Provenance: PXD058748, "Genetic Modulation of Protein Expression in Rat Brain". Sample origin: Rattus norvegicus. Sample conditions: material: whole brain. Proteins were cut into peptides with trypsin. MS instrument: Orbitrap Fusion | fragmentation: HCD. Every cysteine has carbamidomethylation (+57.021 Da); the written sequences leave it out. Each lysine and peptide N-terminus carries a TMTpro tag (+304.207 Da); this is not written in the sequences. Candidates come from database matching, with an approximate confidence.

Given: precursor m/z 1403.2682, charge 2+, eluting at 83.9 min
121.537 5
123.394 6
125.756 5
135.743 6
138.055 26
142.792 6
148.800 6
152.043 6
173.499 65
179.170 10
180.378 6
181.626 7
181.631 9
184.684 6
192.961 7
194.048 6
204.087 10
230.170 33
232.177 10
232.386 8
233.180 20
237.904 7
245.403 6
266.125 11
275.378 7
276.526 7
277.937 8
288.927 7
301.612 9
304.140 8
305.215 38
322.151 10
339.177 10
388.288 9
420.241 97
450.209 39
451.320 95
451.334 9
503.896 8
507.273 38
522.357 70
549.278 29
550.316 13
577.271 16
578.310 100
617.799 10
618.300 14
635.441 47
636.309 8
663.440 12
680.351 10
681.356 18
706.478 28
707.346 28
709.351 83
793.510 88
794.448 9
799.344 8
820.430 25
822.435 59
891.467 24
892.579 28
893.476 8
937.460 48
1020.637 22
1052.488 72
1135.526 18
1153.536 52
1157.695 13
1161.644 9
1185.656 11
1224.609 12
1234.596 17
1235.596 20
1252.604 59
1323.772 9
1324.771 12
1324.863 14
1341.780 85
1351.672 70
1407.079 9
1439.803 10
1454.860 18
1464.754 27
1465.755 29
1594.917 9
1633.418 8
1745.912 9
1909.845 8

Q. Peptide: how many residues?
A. Peptide length = 21 residues.

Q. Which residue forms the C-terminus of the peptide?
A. Lysine, written K.

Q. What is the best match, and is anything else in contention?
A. DSAMIDDTVVIPSHQVSALAK
Chance of being right: 0.99
Alternatives: n/a

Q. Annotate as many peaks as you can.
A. 266.125 HQ internal | 304.140 PSH-H2O internal | 305.215 cleaved tag | 322.151 PSH internal | 420.241 b1 | 450.209 PSHQ internal | 451.320 y1 | 507.273 b2 | 522.357 y2 | 549.278 PSHQV internal | 550.316 a3 | 578.310 b3 | 635.441 y3 | 636.309 PSHQVS internal | 681.356 a4 | 706.478 y4 | 709.351 b4 | 793.510 y5 | 822.435 b5 | 892.579 y6 | 937.460 b6 | 1020.637 y7 | 1052.488 b7 | 1135.526 b8-H2O | 1153.536 b8 | 1157.695 y8 | 1224.609 a9 | 1234.596 b9-H2O | 1235.596 b9-H2O M+1 | 1252.604 b9 | 1323.772 y10-H2O | 1324.771 y10-H2O M+1 | 1341.780 y10 | 1351.672 b10 | 1454.860 y11 | 1464.754 b11 | 1465.755 b11 M+1

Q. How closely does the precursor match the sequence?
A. The computed m/z is 1403.2692; the error is therefore -0.7 ppm.

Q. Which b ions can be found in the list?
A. b1, b2, b3, b4, b5, b6, b7, b8, b9, b10 and b11.

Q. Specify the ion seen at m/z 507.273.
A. The ion b2 gives the peak at m/z 507.273; it corresponds to the first 2 residues (DS), charge 1+.